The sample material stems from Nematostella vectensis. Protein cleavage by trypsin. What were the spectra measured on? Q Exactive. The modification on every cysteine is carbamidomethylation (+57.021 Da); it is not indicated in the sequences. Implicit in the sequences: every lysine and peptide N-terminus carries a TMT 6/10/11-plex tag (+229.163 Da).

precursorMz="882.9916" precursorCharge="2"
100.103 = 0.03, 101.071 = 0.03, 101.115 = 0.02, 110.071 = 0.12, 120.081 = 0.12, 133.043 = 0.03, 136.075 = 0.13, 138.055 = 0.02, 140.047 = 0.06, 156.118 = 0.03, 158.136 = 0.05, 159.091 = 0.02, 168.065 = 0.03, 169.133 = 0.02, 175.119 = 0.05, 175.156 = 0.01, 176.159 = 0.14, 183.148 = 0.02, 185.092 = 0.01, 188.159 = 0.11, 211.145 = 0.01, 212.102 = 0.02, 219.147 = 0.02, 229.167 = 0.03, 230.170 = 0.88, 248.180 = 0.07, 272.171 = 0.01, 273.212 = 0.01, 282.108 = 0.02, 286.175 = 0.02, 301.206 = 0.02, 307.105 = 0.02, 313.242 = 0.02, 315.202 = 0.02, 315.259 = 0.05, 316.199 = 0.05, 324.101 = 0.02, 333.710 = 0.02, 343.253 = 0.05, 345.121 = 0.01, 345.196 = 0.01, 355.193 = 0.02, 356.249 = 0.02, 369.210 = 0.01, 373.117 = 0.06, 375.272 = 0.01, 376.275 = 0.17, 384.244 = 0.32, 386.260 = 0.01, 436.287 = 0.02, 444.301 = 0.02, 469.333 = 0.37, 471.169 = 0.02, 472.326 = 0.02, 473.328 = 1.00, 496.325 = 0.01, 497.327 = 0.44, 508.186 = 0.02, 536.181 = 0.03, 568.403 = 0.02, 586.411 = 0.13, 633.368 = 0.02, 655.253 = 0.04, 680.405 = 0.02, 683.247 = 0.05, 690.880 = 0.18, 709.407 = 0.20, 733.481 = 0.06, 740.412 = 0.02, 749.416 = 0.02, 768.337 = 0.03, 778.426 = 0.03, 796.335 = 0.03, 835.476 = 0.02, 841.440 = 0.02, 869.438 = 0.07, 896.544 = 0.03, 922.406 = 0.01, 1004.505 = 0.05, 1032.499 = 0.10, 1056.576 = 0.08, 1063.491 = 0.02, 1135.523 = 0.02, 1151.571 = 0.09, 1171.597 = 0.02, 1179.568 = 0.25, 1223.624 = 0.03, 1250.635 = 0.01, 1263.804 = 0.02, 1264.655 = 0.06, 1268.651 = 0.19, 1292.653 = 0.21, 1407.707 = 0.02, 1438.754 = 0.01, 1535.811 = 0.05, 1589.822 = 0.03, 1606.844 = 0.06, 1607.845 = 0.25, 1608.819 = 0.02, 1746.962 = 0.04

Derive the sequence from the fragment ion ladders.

Neutral precursor mass: 1763.969 Da, from m/z 882.9916 at charge 2+.

y-ion series, C-terminus onward, starting at 19.018 (water plus a proton):
y1 376.275: +357.257 = K(+229.16)
y2 473.328: +97.053 = P
y3 586.411: +113.083 = L/I
y4 733.481: +147.070 = F
y5 896.544: +163.063 = Y
y6 1056.576: +160.032 = C(+57.02)
y7 1171.597: +115.021 = D
y8 1268.651: +97.054 = P
y10 1438.754: +170.103 = possibly A + V, or G + L/I (order not shown)
What remains between the final y ion and the whole peptide (MH+)? 326.22 = P with the terminal +229.16

The b series goes from the N-terminus, and its starting value is a proton (1.007):
b2 384.244: +383.237 = possibly G + P, after taking off the terminal +229.16 (order not shown)
b3 497.327: +113.083 = L/I
b5 709.407: +212.080 = possibly D + P (order not shown)
b6 869.438: +160.031 = C(+57.02)
b7 1032.499: +163.061 = Y
b8 1179.568: +147.069 = F
b9 1292.653: +113.085 = L/I
From the final b ion to the whole peptide (MH+ minus water): 454.31 = possibly K(+229.16) + P (order not shown)

From b 384.244, y 1438.754 and the neutral mass: 57.01 = G

For the matched peptide, PGLPDCYFLPK, the calculated mass is 1763.969 Da. These steps cannot tell L from I.

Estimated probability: 99%
Fragment annotation: 376.275 y1+ | 473.328 y2+ | 586.411 y3+ | 733.481 y4+ | 896.544 y5+ | 1056.576 y6+ | 1171.597 y7+ | 1268.651 y8+ | 1438.754 y10+ | 384.244 b2+ | 497.327 b3+ | 709.407 b5+ | 869.438 b6+ | 1032.499 b7+ | 1179.568 b8+ | 1292.653 b9+ | 568.403 y3-H2O+ | 1250.635 y8-H2O+ | 356.249 a2+ | 469.333 a3+ | 841.440 a6+ | 1004.505 a7+ | 1151.571 a8+ | 1264.655 a9+ | 183.148 int(LP-CO) | 211.145 int(LP) | 324.101 int(CY) | 373.117 int(PDC) | 471.169 int(CYF) | 536.181 int(PDCY) | 683.247 int(PDCYF) | 796.335 int(PDCYFL) | 120.081 immonium F | 133.043 immonium C(cam) | 136.075 immonium Y | 230.170 intact tag